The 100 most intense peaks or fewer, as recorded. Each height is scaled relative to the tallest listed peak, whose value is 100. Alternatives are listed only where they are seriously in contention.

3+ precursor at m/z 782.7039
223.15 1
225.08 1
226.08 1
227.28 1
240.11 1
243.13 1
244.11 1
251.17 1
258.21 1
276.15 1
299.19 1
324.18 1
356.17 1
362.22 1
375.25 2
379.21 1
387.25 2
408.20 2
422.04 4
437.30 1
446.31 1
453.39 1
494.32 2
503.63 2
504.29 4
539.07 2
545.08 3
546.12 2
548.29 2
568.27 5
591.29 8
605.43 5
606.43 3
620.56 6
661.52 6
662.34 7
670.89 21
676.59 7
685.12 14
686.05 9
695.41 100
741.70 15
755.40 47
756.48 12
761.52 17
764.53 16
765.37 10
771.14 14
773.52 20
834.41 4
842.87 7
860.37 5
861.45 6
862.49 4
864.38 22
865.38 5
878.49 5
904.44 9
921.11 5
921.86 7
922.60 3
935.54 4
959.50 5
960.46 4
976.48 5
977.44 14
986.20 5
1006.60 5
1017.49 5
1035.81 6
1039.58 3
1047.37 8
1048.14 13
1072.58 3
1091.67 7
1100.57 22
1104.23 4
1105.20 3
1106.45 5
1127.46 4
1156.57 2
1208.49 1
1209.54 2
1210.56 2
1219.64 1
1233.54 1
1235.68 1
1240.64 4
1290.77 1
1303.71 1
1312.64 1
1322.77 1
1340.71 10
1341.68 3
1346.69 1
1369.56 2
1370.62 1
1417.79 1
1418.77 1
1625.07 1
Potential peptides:
1) GK[Carbamidomethyl]VSYQDYEIEISDASEVEK, about even, 55%
2) [Carbamidomethyl]-GKVSYQDYEIEISDASEVEK, less likely, 15%
Too few site-determining ions to place the modification firmly.
Precursor neutral mass: 2345.090 Da
Marked peaks (top candidate):
864.38: y8
1100.57: b19++
741.70: b12++
685.12: b11++
977.44: y9
591.29: y5
662.34: y6
842.87: b14++
1091.67: b19-H2O++
921.86: b16++
1106.45: y10
865.38: y8 iso1
504.29: y4
1240.64: b10
1127.46: b9
1369.56: b11
1370.62: b11 iso1

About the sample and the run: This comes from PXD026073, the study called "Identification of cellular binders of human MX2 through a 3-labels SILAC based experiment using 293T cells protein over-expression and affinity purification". The material is from Homo sapiens. Protease for the digest: trypsin. These spectra were measured on LTQ Orbitrap Velos. Fragment tolerance: 0.5 m/z.